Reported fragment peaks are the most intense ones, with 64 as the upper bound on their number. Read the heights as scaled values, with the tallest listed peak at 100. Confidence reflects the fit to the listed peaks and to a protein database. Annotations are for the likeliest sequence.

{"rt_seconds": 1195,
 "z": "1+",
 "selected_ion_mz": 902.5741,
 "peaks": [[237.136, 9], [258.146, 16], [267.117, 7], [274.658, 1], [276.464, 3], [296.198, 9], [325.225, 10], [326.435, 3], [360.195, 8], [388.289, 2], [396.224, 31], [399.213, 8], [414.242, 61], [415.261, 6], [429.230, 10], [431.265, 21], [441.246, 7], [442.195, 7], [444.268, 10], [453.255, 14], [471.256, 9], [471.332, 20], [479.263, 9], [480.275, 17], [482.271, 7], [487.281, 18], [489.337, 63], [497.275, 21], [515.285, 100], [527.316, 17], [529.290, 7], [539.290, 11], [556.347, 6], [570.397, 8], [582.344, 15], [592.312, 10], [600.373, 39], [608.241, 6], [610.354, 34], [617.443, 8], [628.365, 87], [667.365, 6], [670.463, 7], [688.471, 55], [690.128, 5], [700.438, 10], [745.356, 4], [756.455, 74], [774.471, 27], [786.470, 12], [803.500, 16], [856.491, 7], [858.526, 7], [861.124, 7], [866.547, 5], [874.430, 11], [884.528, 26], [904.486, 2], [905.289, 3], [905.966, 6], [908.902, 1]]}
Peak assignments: 258.146 is a3 | 388.289 is y3 | 396.224 is b4-H2O | 414.242 is b4 | 471.332 is y4-H2O | 487.281 is a5 | 489.337 is y4 | 497.275 is b5-H2O | 515.285 is b5 | 600.373 is a6 | 610.354 is b6-H2O | 617.443 is y5 | 628.365 is b6 | 670.463 is y6-H2O | 688.471 is y6 | 756.455 is b7 | 786.470 is y7-NH3 | 803.500 is y7 | 884.528 is p-H2O
Rank 1: VDAKTLKK - high
Mods: none
Formula: C40H75N11O12
Monoisotopic mass: 901.5597 Da
Error: +7.9 ppm
Bond coverage: 7 of 7
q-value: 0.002
Taxon: Homo sapiens
Neutral mass: 901.567 Da
Residues the ladder does not order: none

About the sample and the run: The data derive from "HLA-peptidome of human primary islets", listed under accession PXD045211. The sample originates from Homo sapiens. Experimental condition: material: pancreatic islets; clinical group: non-diabetic donor; treatment: none (untreated); extract: HLA class I-bound peptides (W6/32 immunoprecipitation). No protease was added before measurement. Tandem mass spectra were obtained on timsTOF SCP.